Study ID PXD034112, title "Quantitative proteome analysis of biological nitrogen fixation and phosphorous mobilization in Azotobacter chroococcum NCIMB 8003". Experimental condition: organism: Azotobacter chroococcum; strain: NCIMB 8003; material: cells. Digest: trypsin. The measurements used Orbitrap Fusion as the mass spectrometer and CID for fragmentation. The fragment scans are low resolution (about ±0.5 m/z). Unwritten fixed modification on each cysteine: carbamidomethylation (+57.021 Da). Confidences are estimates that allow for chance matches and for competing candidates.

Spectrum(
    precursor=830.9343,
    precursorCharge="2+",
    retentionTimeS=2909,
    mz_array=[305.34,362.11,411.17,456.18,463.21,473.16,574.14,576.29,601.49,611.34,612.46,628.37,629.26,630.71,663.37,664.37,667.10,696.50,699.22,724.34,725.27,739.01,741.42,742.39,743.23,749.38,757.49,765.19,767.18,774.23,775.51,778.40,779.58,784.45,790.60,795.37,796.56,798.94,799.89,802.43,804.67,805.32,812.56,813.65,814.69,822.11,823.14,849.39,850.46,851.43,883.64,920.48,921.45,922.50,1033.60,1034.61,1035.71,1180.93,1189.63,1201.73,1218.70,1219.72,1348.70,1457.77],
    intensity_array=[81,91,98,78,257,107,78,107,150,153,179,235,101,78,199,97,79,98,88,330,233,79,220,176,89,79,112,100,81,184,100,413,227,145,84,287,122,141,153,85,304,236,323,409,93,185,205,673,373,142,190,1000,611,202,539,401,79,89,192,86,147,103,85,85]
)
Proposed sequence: IAEENAIAADSITGTGK, possible; or IAEENALAADSITGTGK, possible
Matched peaks (first sequence):
y3	305.34
y4	362.11
y5	463.21
y6	576.29
b6-NH3	611.34
b6	628.37
b6 13C	629.26
y7	663.37
y7 13C	664.37
b7-NH3	724.34
y15²⁺	739.01
b7	741.42
y8	778.40
y8 13C	779.58
a8	784.45
b8-NH3	795.37
b8-NH3 13C	796.56
b8	812.56
p-H2O²⁺	822.11
y9	849.39
y9 13C	850.46
y10	920.48
y10 13C	921.45
y11	1033.60
y11 13C	1034.61
y13	1218.70
y13 13C	1219.72
b15	1457.77